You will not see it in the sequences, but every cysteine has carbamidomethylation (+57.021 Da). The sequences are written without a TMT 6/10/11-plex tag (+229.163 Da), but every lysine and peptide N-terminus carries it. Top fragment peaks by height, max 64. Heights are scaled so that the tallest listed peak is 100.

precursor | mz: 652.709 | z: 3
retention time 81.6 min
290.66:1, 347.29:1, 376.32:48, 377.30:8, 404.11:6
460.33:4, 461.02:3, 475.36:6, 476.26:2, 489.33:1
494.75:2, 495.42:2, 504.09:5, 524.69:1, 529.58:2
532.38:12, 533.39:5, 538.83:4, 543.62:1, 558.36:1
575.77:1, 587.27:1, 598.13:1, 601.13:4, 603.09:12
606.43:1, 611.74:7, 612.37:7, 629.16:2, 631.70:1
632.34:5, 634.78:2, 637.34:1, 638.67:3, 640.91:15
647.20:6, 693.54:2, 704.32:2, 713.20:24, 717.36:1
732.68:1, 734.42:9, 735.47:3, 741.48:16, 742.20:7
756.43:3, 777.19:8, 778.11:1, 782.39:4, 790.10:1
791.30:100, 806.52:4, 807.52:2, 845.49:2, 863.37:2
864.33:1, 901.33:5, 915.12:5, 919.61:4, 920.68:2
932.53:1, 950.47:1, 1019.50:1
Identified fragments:
- 376.32: y1
- 475.36: y2
- 532.38: y3
- 734.42: y5
- 863.37: y6
- 632.34: y10 2+
- 693.54: b4
- 806.52: b5
- 919.61: b6
- 460.33: b6 2+
- 713.20: b11 2+
- 741.48: b12 2+
- 791.30: b13 2+
- 603.09: b9-H2O 2+
- 377.30: y1 M+1
- 476.26: y2 M+1
- 533.39: y3 M+1
- 735.47: y5 M+1
- 807.52: b5 M+1
- 864.33: y6 M+1
- 920.68: b6 M+1
Candidate peptides:
* HNVLIISSESDGVK (0.99)
Modified residues: only the fixed ones; Calculated monoisotopic mass: 1955.1093 Da; Intensity explained: 68%; Backbone bonds with an ion: 8 of 13; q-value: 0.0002; Organism: Paratrimastix pyriformis

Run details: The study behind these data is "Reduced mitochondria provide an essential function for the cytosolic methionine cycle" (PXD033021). Taxon: Paratrimastix pyriformis. Sample conditions: material: cells; tmt channels: differential centrifugation subcellular fractions (LOPIT). The peptides result from digestion with trypsin. Note that the data were acquired on Orbitrap Fusion with CID fragmentation. MS2 resolution: low (0.5 m/z tolerance).